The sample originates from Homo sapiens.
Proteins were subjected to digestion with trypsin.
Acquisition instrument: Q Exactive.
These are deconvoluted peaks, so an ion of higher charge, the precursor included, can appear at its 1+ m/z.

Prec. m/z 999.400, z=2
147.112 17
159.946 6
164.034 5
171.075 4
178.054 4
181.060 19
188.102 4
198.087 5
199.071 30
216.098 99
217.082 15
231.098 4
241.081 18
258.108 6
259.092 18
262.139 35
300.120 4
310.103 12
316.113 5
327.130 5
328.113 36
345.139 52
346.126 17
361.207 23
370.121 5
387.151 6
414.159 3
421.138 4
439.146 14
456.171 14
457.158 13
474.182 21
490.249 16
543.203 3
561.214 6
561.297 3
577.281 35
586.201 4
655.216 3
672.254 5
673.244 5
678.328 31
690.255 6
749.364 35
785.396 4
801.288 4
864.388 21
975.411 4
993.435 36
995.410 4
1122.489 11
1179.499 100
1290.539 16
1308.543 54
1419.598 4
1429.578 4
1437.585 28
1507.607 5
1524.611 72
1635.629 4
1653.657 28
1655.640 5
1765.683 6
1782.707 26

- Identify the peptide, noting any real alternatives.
  SQEESEEGEEDATSEVDK
Confidence in the match: secure, 99%

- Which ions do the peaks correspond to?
  y1: 147.112
y2: 262.139
y3: 361.207
y4: 490.249
y5: 577.281
y6: 678.328
y7: 749.364
y8: 864.388
y9: 993.435
y11: 1179.499
y12: 1308.543
y13: 1437.585
y14: 1524.611
y15: 1653.657
y16: 1782.707
b2: 216.098
b3: 345.139
b4: 474.182
b5: 561.214
b6: 690.255
y12-H2O: 1290.539
y16-NH3: 1765.683
b2-H2O: 198.087
b2-NH3: 199.071
b3-H2O: 327.130
b3-NH3: 328.113
b4-H2O: 456.171
b4-NH3: 457.158
b5-H2O: 543.203
b7-H2O: 801.288
a2: 188.102
int(ES): 217.082
int(EE-CO): 231.098
int(EE-H2O): 241.081
int(QE): 258.108
int(EE): 259.092
int(EEG): 316.113
int(EES): 346.126
int(QEE): 387.151

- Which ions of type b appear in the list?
  b2, b3, b4, b5 and b6.

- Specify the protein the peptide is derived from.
  Secretogranin-1 (CHGB, P05060), residues 259 to 276.